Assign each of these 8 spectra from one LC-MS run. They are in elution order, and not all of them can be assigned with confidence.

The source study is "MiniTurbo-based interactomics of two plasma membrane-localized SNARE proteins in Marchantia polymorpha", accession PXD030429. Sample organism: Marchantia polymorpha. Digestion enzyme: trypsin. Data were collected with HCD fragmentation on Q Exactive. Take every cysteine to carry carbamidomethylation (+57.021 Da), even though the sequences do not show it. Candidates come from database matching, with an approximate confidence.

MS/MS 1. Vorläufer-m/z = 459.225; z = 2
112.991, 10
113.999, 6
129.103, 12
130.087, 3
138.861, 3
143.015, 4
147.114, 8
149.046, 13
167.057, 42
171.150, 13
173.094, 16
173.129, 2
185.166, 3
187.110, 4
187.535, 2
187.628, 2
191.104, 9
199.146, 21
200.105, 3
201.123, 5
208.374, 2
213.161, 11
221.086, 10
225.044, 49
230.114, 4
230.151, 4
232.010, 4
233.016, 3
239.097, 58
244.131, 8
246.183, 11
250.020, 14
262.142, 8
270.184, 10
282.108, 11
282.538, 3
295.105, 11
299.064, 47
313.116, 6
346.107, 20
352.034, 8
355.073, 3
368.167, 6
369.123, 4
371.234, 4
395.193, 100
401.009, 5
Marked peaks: nothing assigned
Rank 1: no confident match

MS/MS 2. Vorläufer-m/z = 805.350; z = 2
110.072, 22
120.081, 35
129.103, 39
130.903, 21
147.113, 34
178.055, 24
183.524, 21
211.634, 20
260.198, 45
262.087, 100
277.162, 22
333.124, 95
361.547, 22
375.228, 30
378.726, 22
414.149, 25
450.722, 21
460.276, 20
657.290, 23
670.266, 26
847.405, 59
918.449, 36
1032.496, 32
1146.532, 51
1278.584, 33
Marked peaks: b2 = 262.087; b3 = 333.124; y8 = 847.405; y11 = 1146.532; y2 = 260.198; y1-H2O = 129.103; y9 = 918.449; y1 = 147.113; y10 = 1032.496; y3 = 375.228; y9-H2O^2 = 450.722
Rank 1: M[Oxidation]NAMNNASENAADLK
How sure: 99%
Modified residues: oxidation on M1; Molecular formula: C62H104N20O26S2; Calculated monoisotopic mass: 1608.6872 Da; Order not shown by the fragments: M1-N2, S8-A12

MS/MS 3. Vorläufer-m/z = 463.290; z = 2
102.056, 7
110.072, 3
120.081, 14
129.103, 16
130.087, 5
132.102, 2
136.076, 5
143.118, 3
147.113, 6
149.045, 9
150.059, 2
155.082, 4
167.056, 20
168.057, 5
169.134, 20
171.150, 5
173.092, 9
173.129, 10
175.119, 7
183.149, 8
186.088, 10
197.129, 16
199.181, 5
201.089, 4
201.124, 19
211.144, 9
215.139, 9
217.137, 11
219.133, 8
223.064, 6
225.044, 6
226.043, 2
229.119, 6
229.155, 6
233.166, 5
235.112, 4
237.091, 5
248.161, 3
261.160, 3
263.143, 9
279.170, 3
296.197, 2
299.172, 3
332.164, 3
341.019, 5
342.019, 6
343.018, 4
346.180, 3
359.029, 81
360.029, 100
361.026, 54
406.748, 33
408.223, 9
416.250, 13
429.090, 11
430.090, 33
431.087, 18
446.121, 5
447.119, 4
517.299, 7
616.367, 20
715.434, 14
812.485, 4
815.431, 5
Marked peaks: y8^2 = 406.748; y6 = 616.367; y1-H2O = 129.103; y7 = 715.434; y4 = 416.250; b2 = 211.144; a2 = 183.149; y5 = 517.299; y1 = 147.113; y1-NH3 = 130.087; y8 = 812.485; y2 = 248.161
Rank 1: LPVVTPATK
How sure: 98%
Modified residues: none; Molecular formula: C43H76N10O12; Calculated monoisotopic mass: 924.5644 Da; Protein match: AAA+ ATPase domain-containing protein (AXG93_1952s1040, A0A176WL91); Residues: 53-61; Order not shown by the fragments: P6-A7

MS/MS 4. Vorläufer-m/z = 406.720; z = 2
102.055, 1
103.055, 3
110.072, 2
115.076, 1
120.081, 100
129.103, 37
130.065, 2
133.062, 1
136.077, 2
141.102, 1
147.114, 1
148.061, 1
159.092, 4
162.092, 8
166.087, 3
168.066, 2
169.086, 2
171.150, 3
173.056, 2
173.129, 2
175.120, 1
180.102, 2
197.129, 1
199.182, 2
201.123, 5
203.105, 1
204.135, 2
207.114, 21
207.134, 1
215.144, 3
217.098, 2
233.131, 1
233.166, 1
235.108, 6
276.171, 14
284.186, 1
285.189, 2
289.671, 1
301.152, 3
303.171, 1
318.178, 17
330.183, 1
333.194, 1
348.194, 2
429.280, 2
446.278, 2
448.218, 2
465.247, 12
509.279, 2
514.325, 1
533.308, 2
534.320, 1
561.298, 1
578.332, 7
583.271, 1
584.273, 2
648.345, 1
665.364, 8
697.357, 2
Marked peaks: nothing assigned
Rank 1: not identified

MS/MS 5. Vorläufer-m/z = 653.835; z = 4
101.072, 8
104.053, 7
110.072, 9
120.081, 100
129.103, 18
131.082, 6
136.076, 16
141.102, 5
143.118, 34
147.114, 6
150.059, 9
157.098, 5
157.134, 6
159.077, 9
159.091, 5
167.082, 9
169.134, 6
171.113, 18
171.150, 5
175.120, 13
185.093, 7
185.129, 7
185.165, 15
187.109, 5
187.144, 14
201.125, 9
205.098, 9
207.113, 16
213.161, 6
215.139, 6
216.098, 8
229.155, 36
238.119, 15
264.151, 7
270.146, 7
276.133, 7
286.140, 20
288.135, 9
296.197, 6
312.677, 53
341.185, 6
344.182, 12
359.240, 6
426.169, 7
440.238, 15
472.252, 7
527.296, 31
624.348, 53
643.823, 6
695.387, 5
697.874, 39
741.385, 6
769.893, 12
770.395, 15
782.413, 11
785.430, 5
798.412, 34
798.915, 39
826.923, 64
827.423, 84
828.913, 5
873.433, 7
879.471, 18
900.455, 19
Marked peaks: F immonium = 120.081; y6^2 = 312.677; y6 = 624.348; a2 = 143.118; y5 = 527.296; b3 = 286.140; y9 = 879.471; b2 = 171.113; y4-NH3^2 = 207.113; y9^2 = 440.238; y1 = 175.120; y8 = 782.413; Q immonium = 101.072; y5^2 = 264.151; M immonium = 104.053; int APT = 270.146; int APTA = 341.185; y7 = 695.387
Rank 1: GIDVSQFGM[Oxidation]AATKAPTAAPSAPPSAPR
How sure: 90%
Modified residues: oxidation on M9; Molecular formula: C113H182N32O37S; Calculated monoisotopic mass: 2611.3064 Da; Protein match: C-CAP/cofactor C-like domain-containing protein (AXG93_613s1030, A0A176VNS2); Residues: 238-264; Order not shown by the fragments: G1-I2, V4-A18, P23-P26

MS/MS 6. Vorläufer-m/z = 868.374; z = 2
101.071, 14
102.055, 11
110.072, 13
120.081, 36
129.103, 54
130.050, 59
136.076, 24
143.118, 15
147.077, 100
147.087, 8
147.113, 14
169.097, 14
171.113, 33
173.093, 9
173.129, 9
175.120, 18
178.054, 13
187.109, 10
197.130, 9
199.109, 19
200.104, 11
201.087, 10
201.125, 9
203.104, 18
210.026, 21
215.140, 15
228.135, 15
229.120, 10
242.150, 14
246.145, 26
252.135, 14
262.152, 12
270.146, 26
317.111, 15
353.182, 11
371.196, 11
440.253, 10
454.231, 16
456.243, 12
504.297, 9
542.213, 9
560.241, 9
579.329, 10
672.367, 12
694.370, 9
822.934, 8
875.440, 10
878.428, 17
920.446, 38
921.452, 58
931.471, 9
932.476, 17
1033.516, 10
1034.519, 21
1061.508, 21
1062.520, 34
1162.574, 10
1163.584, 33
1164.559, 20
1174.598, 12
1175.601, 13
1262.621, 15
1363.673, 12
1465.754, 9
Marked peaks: nothing assigned
Rank 1: unassigned

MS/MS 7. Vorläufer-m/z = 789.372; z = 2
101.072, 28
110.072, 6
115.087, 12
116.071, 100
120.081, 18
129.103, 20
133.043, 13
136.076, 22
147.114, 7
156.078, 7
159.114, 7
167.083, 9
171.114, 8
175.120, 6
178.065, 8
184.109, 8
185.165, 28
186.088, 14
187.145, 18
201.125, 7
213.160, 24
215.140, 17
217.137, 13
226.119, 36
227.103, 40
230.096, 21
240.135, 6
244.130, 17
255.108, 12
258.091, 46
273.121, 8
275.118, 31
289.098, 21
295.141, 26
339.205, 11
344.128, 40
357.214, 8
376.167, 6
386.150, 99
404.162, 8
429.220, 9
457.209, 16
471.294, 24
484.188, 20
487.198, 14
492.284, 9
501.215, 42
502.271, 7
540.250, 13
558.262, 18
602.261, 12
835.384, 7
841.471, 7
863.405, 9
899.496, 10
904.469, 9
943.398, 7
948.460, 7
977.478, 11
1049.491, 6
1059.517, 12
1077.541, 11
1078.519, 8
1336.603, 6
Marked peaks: y1 = 116.071; y3-H2O = 386.150; y4 = 501.215; y2-NH3 = 227.103; int PMD = 344.128; y2-H2O = 226.119; a2 = 185.165; Q immonium = 101.072; b2 = 213.160; Y immonium = 136.076; y4-NH3 = 484.188; int PMDIT = 558.262; y2 = 244.130; int TPCQ = 487.198; C(cam) immonium = 133.043; y5 = 602.261; b10-H2O = 1059.517; b4-H2O = 339.205; b10 = 1077.541; b8 = 863.405; b4 = 357.214; y3 = 404.162; y8-H2O = 943.398; b5-H2O = 502.271
Rank 1: VLGSYPMDITPCQP
How sure: 99%
Modified residues: only the fixed ones; Molecular formula: C69H108N16O22S2; Calculated monoisotopic mass: 1576.7266 Da; Order not shown by the fragments: V1-L2, G3-S4, Y5-D8

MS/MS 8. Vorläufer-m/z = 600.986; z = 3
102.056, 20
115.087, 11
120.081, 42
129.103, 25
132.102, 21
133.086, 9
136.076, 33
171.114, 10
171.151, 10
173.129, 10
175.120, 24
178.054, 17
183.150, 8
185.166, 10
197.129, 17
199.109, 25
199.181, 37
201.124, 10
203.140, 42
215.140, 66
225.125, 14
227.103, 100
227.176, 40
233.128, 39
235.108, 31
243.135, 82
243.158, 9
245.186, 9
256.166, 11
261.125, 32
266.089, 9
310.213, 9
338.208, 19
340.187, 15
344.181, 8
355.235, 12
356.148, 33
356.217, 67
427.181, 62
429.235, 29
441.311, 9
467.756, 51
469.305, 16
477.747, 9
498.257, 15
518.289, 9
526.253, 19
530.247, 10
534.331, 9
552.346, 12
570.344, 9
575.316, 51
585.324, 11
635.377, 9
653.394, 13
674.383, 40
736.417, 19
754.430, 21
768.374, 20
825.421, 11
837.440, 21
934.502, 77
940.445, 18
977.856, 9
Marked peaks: b2 = 243.135; y8 = 934.502; a2 = 215.140; int PEEA = 427.181; y5 = 575.316; y8^2 = 467.756; y6 = 674.383; int PEE = 356.148; Y immonium = 136.076; y1 = 175.120; y7 = 837.440; b7 = 768.374; a1 = 102.056; int PEEAV = 526.253; b2-H2O = 225.125; y4 = 518.289; int LVP = 310.213; int ETL = 344.181
Rank 1: ELVPEEAVPYVGETLR
How sure: 99%
Modified residues: none; Molecular formula: C81H129N19O27; Calculated monoisotopic mass: 1799.9305 Da; Protein match: Uroporphyrinogen decarboxylase (AXG93_4461s1010, A0A176WS67); Residues: 177-192; Order not shown by the fragments: E1-L2, V3-A7, E13-L15